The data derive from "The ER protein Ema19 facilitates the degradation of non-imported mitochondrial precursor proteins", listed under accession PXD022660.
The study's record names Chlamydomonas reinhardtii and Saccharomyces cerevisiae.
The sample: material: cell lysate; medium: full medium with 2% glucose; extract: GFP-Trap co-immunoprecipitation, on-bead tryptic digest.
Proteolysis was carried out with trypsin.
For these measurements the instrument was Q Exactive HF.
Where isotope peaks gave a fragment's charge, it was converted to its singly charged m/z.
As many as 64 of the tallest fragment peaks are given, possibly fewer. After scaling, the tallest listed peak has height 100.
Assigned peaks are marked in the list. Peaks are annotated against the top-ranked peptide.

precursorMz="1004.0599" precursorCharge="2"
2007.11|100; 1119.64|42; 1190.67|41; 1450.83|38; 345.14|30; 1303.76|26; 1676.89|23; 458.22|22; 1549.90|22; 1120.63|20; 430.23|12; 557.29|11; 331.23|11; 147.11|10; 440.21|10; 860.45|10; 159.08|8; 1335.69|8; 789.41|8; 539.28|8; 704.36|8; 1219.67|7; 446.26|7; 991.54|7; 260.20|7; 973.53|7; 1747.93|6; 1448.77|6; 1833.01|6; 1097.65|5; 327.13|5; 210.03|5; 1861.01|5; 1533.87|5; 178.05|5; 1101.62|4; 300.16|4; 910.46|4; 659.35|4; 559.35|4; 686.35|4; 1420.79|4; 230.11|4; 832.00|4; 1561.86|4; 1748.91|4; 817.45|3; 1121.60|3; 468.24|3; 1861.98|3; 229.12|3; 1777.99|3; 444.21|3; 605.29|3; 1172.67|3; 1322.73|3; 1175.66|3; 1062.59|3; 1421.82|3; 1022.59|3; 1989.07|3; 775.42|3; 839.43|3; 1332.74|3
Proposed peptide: none found
Neutral mass: 2006.105 Da